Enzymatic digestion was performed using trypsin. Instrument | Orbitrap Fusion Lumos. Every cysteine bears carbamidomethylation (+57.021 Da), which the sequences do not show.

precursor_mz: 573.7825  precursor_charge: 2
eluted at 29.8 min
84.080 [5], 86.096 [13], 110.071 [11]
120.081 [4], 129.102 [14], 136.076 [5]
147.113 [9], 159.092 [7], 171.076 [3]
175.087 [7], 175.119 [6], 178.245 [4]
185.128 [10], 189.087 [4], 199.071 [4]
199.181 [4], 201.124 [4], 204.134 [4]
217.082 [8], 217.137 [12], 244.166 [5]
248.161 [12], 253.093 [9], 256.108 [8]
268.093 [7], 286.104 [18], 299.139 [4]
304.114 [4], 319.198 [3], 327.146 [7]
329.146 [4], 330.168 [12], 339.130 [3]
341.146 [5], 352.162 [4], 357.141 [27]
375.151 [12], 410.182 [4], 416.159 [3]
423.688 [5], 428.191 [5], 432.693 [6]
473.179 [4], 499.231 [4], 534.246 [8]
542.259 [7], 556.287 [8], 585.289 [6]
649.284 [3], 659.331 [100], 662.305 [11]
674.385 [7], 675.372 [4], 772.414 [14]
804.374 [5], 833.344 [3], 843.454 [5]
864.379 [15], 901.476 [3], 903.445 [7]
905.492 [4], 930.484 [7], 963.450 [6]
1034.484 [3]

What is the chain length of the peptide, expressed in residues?
Length: 11 residues.

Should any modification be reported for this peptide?
No, none.

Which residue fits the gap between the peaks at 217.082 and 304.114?
The distance between the peaks is 87.032, which fits the residue mass of serine (S), 87.032.

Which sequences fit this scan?
DTSALPAVCGR 99%

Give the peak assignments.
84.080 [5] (unassigned), 86.096 [13] (imm L/I), 110.071 [11] (unassigned)
120.081 [4] (unassigned), 129.102 [14] (unassigned), 136.076 [5] (unassigned)
147.113 [9] (unassigned), 159.092 [7] (unassigned), 171.076 [3] (unassigned)
175.087 [7] (unassigned), 175.119 [6] (y1), 178.245 [4] (unassigned)
185.128 [10] (internal AL), 189.087 [4] (a2), 199.071 [4] (b2-H2O)
199.181 [4] (unassigned), 201.124 [4] (unassigned), 204.134 [4] (unassigned)
217.082 [8] (b2), 217.137 [12] (unassigned), 244.166 [5] (unassigned)
248.161 [12] (unassigned), 253.093 [9] (unassigned), 256.108 [8] (unassigned)
268.093 [7] (unassigned), 286.104 [18] (b3-H2O), 299.139 [4] (unassigned)
304.114 [4] (b3), 319.198 [3] (unassigned), 327.146 [7] (unassigned)
329.146 [4] (unassigned), 330.168 [12] (y6++), 339.130 [3] (unassigned)
341.146 [5] (unassigned), 352.162 [4] (unassigned), 357.141 [27] (b4-H2O)
375.151 [12] (b4), 410.182 [4] (unassigned), 416.159 [3] (unassigned)
423.688 [5] (unassigned), 428.191 [5] (unassigned), 432.693 [6] (unassigned)
473.179 [4] (unassigned), 499.231 [4] (unassigned), 534.246 [8] (unassigned)
542.259 [7] (unassigned), 556.287 [8] (unassigned), 585.289 [6] (b6)
649.284 [3] (unassigned), 659.331 [100] (y6), 662.305 [11] (unassigned)
674.385 [7] (unassigned), 675.372 [4] (unassigned), 772.414 [14] (y7)
804.374 [5] (unassigned), 833.344 [3] (unassigned), 843.454 [5] (y8)
864.379 [15] (unassigned), 901.476 [3] (unassigned), 903.445 [7] (unassigned)
905.492 [4] (unassigned), 930.484 [7] (y9), 963.450 [6] (unassigned)
1034.484 [3] (unassigned)

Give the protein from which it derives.
Glutamate synthase (NADPH), homotetrameric (gltA, A0A2M8M717), residues 404 to 414 (not unique: other genes encoding it, 3).

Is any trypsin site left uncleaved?
Missed cleavages: none.

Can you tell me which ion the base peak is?
Peak m/z 659.331 -> y6: the last 6 residues (PAVCGR), charge 1+.